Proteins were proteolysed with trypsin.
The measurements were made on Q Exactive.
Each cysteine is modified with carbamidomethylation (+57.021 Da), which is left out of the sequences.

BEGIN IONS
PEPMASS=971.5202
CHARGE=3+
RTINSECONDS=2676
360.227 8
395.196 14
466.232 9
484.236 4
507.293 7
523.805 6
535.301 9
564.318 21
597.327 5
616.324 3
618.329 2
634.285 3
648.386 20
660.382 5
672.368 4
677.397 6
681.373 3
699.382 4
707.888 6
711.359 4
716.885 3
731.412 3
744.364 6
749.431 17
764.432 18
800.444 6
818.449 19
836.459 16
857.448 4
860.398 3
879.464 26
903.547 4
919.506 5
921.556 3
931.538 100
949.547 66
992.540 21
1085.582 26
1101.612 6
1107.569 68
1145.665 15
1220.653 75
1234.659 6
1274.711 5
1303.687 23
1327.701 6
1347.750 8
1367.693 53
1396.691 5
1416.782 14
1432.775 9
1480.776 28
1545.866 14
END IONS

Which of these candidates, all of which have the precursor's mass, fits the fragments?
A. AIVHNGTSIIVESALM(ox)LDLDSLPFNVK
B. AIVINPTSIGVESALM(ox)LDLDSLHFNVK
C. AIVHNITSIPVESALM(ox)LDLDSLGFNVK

AIVHNITSIPVESALM(ox)LDLDSLGFNVK, choice C.

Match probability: 0.99
Peak labels: 360.227 (y(3)), 507.293 (y(4)), 564.318 (y(5)), 677.397 (y(6)), 764.432 (y(7)), 879.464 (y(8)), 992.540 (y(9)), 1107.569 (y(10)), 1220.653 (y(11)), 1367.693 (y(12)), 1480.776 (y(13)), 535.301 (b(5)), 648.386 (b(6)), 749.431 (b(7)), 836.459 (b(8)), 949.547 (b(9)), 523.805 (b(10)(2+)), 1145.665 (b(11)), 1274.711 (b(12)), 681.373 (b(13)(2+)), 1432.775 (b(14)), 716.885 (b(14)(2+)), 1545.866 (b(15)), 660.382 (y(6)-17), 1303.687 (y(12)-64), 1416.782 (y(13)-64), 731.412 (b(7)-18), 818.449 (b(8)-18), 931.538 (b(9)-18), 672.368 (b(13)-18(2+)), 707.888 (b(14)-18(2+)), 921.556 (a(9)), 597.327 (PVESAL internal)